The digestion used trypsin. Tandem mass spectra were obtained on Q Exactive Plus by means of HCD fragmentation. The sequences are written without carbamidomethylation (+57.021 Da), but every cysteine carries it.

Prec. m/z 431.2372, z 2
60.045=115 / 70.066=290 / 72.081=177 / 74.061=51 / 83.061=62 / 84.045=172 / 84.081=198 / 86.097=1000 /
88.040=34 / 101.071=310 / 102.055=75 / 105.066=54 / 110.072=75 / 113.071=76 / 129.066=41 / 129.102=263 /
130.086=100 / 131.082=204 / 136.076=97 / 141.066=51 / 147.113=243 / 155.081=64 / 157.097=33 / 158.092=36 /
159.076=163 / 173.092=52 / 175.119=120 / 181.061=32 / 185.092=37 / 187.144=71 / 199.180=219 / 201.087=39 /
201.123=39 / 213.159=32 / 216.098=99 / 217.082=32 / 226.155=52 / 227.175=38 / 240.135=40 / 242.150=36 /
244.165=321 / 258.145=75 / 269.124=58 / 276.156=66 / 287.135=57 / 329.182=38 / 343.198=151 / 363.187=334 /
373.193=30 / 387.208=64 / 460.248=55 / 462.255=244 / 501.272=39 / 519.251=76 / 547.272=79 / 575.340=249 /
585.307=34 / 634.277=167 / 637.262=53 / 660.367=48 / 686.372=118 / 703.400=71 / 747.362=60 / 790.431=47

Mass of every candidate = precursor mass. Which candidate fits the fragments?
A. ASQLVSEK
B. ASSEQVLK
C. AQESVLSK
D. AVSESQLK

A, sequence ASQLVSEK. Matched b and y ions: 9 for A, 5 for B, 2 for C and 3 for D.

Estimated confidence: 99%
Fragment assignments: 60.045 S immonium; 72.081 V immonium; 84.045 E-H2O immonium; 84.081 K-NH3 immonium; 86.097 L/I immonium; 101.071 Q immonium; 102.055 E immonium; 129.102 y1-H2O+; 130.086 y1-NH3+; 131.082 a2+; 141.066 b2-H2O+; 147.113 y1+; 159.076 b2+; 213.159 LV internal; 216.098 SQ internal; 217.082 SE internal; 242.150 QL internal; 258.145 y2-H2O+; 269.124 b3-H2O+; 276.156 y2+; 287.135 b3+; 329.182 SQL internal; 343.198 y6-H2O++; 363.187 y3+; 387.208 y7-NH3++; 462.255 y4+; 575.340 y5+; 686.372 y6-NH3+; 703.400 y6+; 790.431 y7+